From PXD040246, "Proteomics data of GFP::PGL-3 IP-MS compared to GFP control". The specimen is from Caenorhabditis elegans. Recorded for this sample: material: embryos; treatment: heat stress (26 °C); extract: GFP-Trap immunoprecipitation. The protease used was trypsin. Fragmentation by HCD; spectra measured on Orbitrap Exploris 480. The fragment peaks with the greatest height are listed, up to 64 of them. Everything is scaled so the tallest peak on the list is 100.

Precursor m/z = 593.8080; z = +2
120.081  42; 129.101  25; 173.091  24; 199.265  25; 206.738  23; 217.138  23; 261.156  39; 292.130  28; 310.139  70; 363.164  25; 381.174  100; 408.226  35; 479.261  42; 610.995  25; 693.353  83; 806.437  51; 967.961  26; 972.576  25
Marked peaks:
261.156	y2 +NK
408.226	y3 +F
479.261	y4 +A
693.353	y6 +VD
806.437	y7 +L
310.139	b3 +(pyro)-QPT
381.174	b4 +A
129.101	y1-18
292.130	b3-18
363.164	b4-18
173.091	TA internal
120.081	F immonium
Peptide matches:
1. (pyro)-QPTALVDAFNK [0.99]
PTMs: cyclisation to pyroglutamate on the N-terminus
Formula: C54H83N13O17
Calculated mass: 1185.6030 Da
Mass error: -1.3 ppm
Bond coverage: 6 of 10
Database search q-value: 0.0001
From protein: LiPocalin-Related protein (lpr-5, Q23163)
Precursor neutral mass: 1185.601 Da